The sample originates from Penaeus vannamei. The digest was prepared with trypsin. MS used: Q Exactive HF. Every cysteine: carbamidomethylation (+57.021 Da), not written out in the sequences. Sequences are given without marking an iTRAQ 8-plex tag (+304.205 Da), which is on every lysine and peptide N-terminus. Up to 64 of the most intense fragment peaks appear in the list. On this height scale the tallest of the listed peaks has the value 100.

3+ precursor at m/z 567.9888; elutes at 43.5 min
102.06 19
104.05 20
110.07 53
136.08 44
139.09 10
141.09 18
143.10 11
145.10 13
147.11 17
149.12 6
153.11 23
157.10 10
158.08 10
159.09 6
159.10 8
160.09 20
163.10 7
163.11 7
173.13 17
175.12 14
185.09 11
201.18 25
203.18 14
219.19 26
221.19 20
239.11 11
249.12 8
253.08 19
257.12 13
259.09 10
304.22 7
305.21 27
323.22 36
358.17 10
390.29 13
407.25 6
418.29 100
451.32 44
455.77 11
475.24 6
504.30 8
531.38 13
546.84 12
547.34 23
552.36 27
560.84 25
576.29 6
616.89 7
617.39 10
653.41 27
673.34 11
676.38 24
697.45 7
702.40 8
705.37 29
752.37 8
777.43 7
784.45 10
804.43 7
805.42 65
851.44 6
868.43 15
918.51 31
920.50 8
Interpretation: LEEELMTTK
Probability: 0.99
Runners-up: nothing close
Mods: only the fixed ones
Explained intensity: 35%
Cleavages seen: 8 of 8
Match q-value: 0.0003
Species: Penaeus vannamei
Measured neutral mass: 1700.945 Da
Residues the ladder does not order: none
Labelled peaks:
y1 451.32
y2 552.36
y3 653.41
y4 784.45
b1 418.29
b2 547.34
b3 676.38
b4 805.42
b5 918.51
a4 777.43
immonium E 102.06
immonium M 104.05